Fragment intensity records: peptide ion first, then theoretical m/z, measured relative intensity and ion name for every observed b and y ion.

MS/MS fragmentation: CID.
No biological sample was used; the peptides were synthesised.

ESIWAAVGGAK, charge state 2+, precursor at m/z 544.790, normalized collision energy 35
573.336		999 <y7>
502.298		949 <y6>
759.415		729 <y8>
332.193		699 <y4>
431.261		480 <y5>
380.211		230 <y8++>
516.245		170 <b4>
436.753		160 <y9++>
872.499		100 <y9>
275.171		70 <y3>
330.166		60 <b3>
587.282		60 <b5>
757.388		50 <b7>
480.269		40 <y10++>
658.320		40 <b6>
942.468		40 <b10>
217.082		30 <b2>
814.409		30 <b8>
218.150		20 <y2>
959.531		20 <y10>
871.431		10 <b9>

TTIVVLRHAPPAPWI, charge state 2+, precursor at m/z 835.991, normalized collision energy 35
991.605		999 <b9>
680.377		809 <y6>
1256.747		220 <b12>
415.255		110 <b4>
770.443		100 <b14++>
628.877		80 <b12++>
783.509		70 <b7>
920.568		70 <b8>
751.414		50 <y7>
1044.574		50 <y9>
888.473		40 <y8>
1157.658		40 <y10>
677.404		30 <b13++>
1088.657		30 <b10>
496.306		20 <b9++>
583.324		20 <y5>
593.359		20 <b11++>
678.401		20 <y12++>
544.832		10 <b10++>
734.943		10 <y13++>

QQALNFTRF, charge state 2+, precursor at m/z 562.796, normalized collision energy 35
684.346		999 <y5>
570.303		639 <y4>
480.257		529 <b8++>
423.235		509 <y3>
322.187		270 <y2>
868.468		270 <y7>
797.430		190 <y6>
441.246		130 <b4>
166.086		100 <y1>
257.124		60 <b2>
434.737		50 <y7++>
959.506		50 <b8>
328.162		40 <b3>
399.219		40 <y6++>
498.767		30 <y8++>
702.357		30 <b6>
342.677		20 <y5++>
803.405		20 <b7>
996.526		10 <y8>

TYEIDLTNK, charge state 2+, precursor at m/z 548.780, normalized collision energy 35
832.441		999 <y7>
265.118		350 <b2>
703.398		320 <y6>
394.161		200 <b3>
590.314		170 <y5>
362.203		70 <y3>
498.256		70 <y8++>
507.245		70 <b4>
475.287		60 <y4>
735.356		50 <b6>
622.272		30 <b5>
238.147		20 <y4++>
836.404		20 <b7>
261.156		10 <y2>
950.447		10 <b8>

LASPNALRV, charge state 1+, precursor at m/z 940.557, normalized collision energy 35
823.478		999 <b8>
669.404		370 <y6>
827.473		200 <y8>
554.293		190 <b6>
667.377		160 <b7>
458.309		130 <y4>
483.256		130 <b5>
756.436		130 <y7>
387.271		60 <y3>
572.352		40 <y5>
274.187		20 <y2>
369.213		10 <b4>

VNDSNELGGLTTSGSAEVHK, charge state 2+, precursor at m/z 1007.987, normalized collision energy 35
1243.628		999 <y13>
1016.501		380 <y10>
1356.712		380 <y14>
915.453		340 <y9>
843.918		330 <y17++>
1186.606		310 <y12>
814.405		270 <y8>
727.373		220 <y7>
901.432		210 <y18++>
999.474		190 <b10>
1129.585		140 <y11>
934.935		120 <b19++>
1485.754		110 <y15>
958.453		90 <y19++>
772.347		70 <b7>
659.263		60 <b6>
670.352		60 <y6>
383.240		50 <y3>
512.283		50 <y4>
583.320		50 <y5>
800.402		50 <y16++>
1731.803		50 <b18>
1100.522		40 <b11>
1632.735		40 <b17>
622.318		30 <y13++>
829.369		30 <b8>
886.390		30 <b9>
1599.797		30 <y16>
743.381		20 <y15++>
1201.570		20 <b12>
1288.602		20 <b13>
1432.655		20 <b15>
1503.692		20 <b16>
1868.862		20 <b19>
530.221		10 <b5>
565.296		10 <y11++>
593.807		10 <y12++>
678.859		10 <y14++>

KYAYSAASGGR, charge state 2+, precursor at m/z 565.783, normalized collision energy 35
839.401		999 <y9>
1002.464		879 <y10>
605.300		519 <y7>
768.363		480 <y8>
518.268		220 <y6>
447.231		150 <y5>
526.266		140 <b4>
376.194		90 <y4>
292.166		80 <b2>
363.203		60 <b3>
613.298		60 <b5>
684.335		50 <b6>
755.372		50 <b7>
289.162		30 <y3>
501.736		30 <y10++>
842.404		30 <b8>
478.727		20 <b10++>
956.447		20 <b10>
175.119		10 <y1>

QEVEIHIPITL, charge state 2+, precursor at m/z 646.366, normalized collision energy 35
443.286		999 <y4>
580.819		599 <b10++>
849.446		599 <b7>
233.150		500 <y2>
517.816		350 <y9++>
1059.583		350 <b9>
599.304		300 <b5>
530.295		250 <b9++>
1034.625		250 <y9>
556.370		200 <y5>
582.337		150 <y10++>
693.429		150 <y6>
935.556		150 <y8>
258.108		100 <b2>
736.362		100 <b6>
806.513		100 <y7>
357.177		50 <b3>
425.227		50 <b7++>
468.282		50 <y8++>

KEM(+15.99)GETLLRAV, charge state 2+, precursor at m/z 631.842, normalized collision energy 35
591.244		999 <b5>
537.784		749 <b9++>
573.303		749 <b10++>
672.440		749 <y6>
1134.582		749 <y10>
858.504		666 <y8>
1005.540		666 <y9>
345.224		333 <y3>
458.309		333 <y4>
571.393		250 <y5>
918.460		166 <b8>
405.180		83 <b3>
567.795		83 <y10++>
801.483		83 <y7>
805.376		83 <b7>

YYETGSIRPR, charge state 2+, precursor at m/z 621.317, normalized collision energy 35
393.733		999 <y7++>
970.463		310 <b8>
539.786		300 <y9++>
272.172		250 <y2>
786.458		240 <y7>
458.254		230 <y8++>
327.134		220 <b2>
685.410		190 <y6>
915.501		150 <y8>
428.273		90 <y3>
557.224		90 <b4>
456.177		80 <b3>
541.357		80 <y4>
1067.516		80 <b9>
343.209		70 <y6++>
628.389		30 <y5>
314.698		20 <y5++>
485.735		20 <b8++>
614.246		20 <b5>
1078.564		20 <y9>
175.119		10 <y1>
534.261		10 <b9++>
701.278		10 <b6>

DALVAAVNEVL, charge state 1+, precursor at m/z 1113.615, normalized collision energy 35
982.520		999 <b10>
883.452		430 <b9>
640.366		110 <b7>
541.298		50 <b6>
754.409		30 <b8>
644.361		20 <y6>
715.398		20 <y7>